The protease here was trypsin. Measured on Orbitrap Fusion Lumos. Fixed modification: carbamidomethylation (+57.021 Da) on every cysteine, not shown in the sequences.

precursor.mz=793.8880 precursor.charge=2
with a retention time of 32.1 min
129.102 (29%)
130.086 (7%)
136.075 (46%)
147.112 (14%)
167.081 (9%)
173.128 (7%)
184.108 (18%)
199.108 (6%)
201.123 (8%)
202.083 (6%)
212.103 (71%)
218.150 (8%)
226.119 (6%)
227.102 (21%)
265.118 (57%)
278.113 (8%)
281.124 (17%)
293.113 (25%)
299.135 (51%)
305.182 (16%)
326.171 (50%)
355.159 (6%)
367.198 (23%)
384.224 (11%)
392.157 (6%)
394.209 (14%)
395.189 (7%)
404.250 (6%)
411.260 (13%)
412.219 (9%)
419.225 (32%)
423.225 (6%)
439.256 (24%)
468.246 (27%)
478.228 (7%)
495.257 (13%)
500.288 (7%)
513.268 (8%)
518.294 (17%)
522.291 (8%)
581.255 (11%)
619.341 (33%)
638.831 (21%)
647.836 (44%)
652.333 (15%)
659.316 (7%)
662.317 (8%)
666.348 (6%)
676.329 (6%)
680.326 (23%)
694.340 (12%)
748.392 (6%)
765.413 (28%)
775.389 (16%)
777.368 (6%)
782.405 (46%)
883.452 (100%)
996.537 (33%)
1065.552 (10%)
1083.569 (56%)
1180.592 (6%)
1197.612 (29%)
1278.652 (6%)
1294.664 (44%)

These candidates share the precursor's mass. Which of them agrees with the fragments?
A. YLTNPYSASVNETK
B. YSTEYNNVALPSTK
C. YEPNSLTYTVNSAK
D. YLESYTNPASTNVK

Answer: C, YEPNSLTYTVNSAK.

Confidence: 0.99
Peak annotations:
883.452: y8+
212.103: internal PN
265.118: a2+
1083.569: y10+
299.135: internal PNS
782.405: y7+
136.075: imm(Y)
647.836: y12++
1294.664: y12+
619.341: y6+
996.537: y9+
419.225: y4+
129.102: y1-H2O+
1197.612: y11+
293.113: b2+
227.102: internal EP
638.831: y12-H2O++
184.108: internal PN-CO
281.124: internal PNS-H2O
518.294: y5+
305.182: y3+
147.112: y1+
1065.552: y10-H2O+
412.219: internal PNSL
513.268: internal PNSLT
201.123: y2-NH3+
218.150: y2+
478.228: internal YTVN
130.086: y1-NH3+
500.288: y5-H2O+
1180.592: y11-NH3+
202.083: internal NS
199.108: internal EP-CO
676.329: internal PNSLTY